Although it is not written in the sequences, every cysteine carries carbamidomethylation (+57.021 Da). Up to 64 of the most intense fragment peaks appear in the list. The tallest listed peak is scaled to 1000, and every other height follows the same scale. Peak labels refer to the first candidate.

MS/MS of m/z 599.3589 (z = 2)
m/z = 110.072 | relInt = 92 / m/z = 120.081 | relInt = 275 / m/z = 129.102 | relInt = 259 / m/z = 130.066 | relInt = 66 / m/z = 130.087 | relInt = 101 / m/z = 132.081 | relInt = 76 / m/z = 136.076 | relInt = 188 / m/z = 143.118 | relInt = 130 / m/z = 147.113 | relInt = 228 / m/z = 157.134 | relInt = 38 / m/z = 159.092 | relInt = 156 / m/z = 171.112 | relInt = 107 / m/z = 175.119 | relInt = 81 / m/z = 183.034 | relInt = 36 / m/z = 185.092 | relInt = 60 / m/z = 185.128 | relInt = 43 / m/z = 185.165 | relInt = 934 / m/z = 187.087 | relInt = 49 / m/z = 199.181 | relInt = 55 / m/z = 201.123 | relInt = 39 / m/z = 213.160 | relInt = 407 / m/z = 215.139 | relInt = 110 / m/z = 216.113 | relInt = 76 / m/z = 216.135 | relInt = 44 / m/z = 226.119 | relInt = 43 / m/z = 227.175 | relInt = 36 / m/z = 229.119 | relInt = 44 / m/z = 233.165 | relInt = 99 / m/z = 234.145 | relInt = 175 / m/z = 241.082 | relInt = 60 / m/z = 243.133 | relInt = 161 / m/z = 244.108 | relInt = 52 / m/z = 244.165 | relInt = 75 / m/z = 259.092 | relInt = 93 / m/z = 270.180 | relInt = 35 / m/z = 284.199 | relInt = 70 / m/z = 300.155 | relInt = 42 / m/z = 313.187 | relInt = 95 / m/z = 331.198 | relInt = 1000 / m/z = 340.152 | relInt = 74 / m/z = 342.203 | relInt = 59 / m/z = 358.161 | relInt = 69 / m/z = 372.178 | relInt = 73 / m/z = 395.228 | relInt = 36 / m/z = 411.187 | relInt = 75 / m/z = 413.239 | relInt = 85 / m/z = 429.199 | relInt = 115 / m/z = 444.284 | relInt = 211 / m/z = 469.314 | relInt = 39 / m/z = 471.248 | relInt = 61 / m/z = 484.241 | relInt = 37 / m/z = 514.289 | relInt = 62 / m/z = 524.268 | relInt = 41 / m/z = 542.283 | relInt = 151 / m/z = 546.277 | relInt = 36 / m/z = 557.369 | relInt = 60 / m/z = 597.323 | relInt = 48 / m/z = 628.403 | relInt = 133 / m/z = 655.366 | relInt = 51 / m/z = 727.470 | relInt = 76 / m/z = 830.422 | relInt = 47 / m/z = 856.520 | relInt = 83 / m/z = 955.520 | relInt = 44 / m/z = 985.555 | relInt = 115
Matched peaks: 147.113 y1, 234.145 y2, 331.198 y3, 444.284 y4, 557.369 y5, 628.403 y6, 727.470 y7, 856.520 y8, 985.555 y9, 213.160 b2, 342.203 b3, 471.248 b4, 129.102 y1-18, 130.087 y1-17, 216.135 y2-18, 313.187 y3-18, 270.180 y5-18^2+, 185.165 a2, 143.118 int. VA-28, 157.134 int. AI-28, 171.112 int. VA, 185.092 int. PS, 185.128 int. AI, 199.181 int. II-28, 201.123 int. EV-28, 215.139 int. LE-28, 227.175 int. II, 229.119 int. EV, 241.082 int. EE-18, 243.133 int. LE, 259.092 int. EE, 284.199 int. VAI, 300.155 int. EVA, 340.152 int. EEV-18, 358.161 int. EEV, 372.178 int. LEE, 413.239 int. EVAI, 429.199 int. EEVA
Top hit: VLEEVAIIPSK - 0.99
Mods: none; Calculated monoisotopic mass: 1196.7016 Da; Cleavages seen: 9 of 10; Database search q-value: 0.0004; Neutral mass: 1196.703 Da; Order not fixed by the main ion series: V1-L2

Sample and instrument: Digestion enzyme: trypsin. Instrument for these spectra: Q Exactive.